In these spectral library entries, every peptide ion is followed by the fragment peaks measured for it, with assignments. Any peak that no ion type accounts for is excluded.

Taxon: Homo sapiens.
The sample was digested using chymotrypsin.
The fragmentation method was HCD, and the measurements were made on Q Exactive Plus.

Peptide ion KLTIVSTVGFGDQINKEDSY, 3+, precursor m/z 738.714
(101.0712; 12) <immonium Q>
(120.0808; 75) <immonium F>
(136.0755; 62) <immonium Y>
(173.0553; 7) <internal GD>
(175.0710; 5) <internal DS-CO>
(177.1018; 11) <internal GF-CO>
(182.0809; 100) <y1>
(197.1281; 6) <internal LT-H2O>
(203.0658; 8) <internal DS>
(205.0967; 14) <internal GF>
(215.1386; 7) <internal LT>
(242.1496; 5) <internal QI>
(242.1862; 7) <b2>
(243.1469; 11) <internal NK>
(244.0923; 9) <internal DQ>
(251.1013; 6) <y2-H2O>
(269.1125; 42) <y2>
(301.1130; 9) <internal GDQ>
(320.1237; 6) <internal FGD>
(343.2351; 6) <b3>
(354.1760; 4) <internal NKE-H2O>
(363.2296; 5) <b7-H2O++>
(372.1887; 7) <internal NKE>
(377.1454; 9) <internal GFGD>
(456.3180; 14) <b4>
(487.2132; 11) <internal NKED>
(489.7289; 6) <y8-H2O++>
(527.3922; 8) <a5>
(537.3767; 6) <b5-H2O>
(555.3857; 30) <b5>
(623.2617; 5) <y5-H2O>
(624.4101; 5) <b6-H2O>
(641.2760; 17) <y5>
(642.4181; 6) <b6>
(725.4570; 14) <b7-H2O>
(743.4662; 20) <b7>
(755.3187; 45) <y6>
(842.5356; 25) <b8>
(850.3919; 8) <y7-H2O>
(868.3986; 21) <y7>
(881.5436; 7) <b9-H2O>
(899.5551; 31) <b9>
(915.9988; 5) <b17++>
(965.0015; 6) <b18-NH3++>
(973.5142; 18) <b18++>
(979.4341; 8) <y8-NH3>
(996.4602; 5) <y8>
(1008.0288; 4) <b19-H2O++>
(1017.0315; 5) <b19++>
(1046.6252; 14) <b10>
(1111.4789; 4) <y9>
(1151.4943; 5) <y10-NH3>
(1168.5122; 10) <y10>
(1218.6675; 10) <b12>
(1346.7278; 8) <b13>
(1372.5955; 7) <y12>
(1459.8198; 5) <b14>
P(correct): 99%